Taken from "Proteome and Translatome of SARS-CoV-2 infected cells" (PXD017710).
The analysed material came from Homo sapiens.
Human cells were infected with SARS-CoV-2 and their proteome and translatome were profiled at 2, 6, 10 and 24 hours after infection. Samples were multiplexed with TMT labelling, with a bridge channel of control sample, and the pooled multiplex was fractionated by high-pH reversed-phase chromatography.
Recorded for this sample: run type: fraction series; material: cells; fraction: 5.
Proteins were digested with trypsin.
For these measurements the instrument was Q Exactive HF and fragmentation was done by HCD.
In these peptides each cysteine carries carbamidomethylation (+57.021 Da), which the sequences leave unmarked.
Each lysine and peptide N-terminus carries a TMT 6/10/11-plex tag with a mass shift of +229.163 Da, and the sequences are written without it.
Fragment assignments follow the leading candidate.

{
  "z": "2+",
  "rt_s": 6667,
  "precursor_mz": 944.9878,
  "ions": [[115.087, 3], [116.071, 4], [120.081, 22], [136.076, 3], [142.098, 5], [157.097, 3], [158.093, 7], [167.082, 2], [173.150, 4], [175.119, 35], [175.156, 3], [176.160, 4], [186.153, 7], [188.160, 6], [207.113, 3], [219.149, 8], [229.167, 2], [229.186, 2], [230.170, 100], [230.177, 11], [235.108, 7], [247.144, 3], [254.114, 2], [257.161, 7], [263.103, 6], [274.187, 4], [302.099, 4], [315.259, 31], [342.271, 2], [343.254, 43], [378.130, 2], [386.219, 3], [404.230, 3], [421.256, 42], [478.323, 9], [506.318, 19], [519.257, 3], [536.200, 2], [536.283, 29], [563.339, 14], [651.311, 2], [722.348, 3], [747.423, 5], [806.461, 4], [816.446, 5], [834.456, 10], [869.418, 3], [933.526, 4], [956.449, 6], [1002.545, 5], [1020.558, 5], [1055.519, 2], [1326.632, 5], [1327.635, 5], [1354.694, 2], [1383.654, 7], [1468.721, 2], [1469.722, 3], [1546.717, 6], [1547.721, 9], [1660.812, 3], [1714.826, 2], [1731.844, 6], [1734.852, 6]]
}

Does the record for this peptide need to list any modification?
No, none.

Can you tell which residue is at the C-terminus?
It is arginine (R).

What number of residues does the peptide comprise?
It has 15 residues.

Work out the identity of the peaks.
whole tag at 230.170; b1 at 343.254; y3 at 421.256; y1 at 175.119; a1 at 315.259; y4 at 536.283; immonium F at 120.081; b2 at 506.318; b3 at 563.339; b6 at 834.456; y14 13C at 1547.721; a2 at 478.323; int(FV-CO) at 219.149; y13 at 1383.654; int(SF) at 235.108; y2-NH3 at 257.161; y1-NH3 at 158.093; y14 at 1546.717; int(DF) at 263.103; y8 at 956.449; b8 at 1020.558; b5 at 747.423; b8-H2O at 1002.545; y12 13C at 1327.635; b6-H2O at 816.446; y12 at 1326.632; int(ADD) at 302.099; a6 at 806.461; b7 at 933.526; y2 at 274.187; y3-NH3 at 404.230; b12 13C at 1469.722; y7 at 869.418; y6 at 722.348; immonium Y at 136.076; int(SF-CO) at 207.113; int(FV) at 247.144; y4-NH3 at 519.257; int(DDF) at 378.130; y9 at 1055.519; y5 at 651.311; b12 at 1468.721

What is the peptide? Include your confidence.
LYGPSSVSFADDFVR (99%)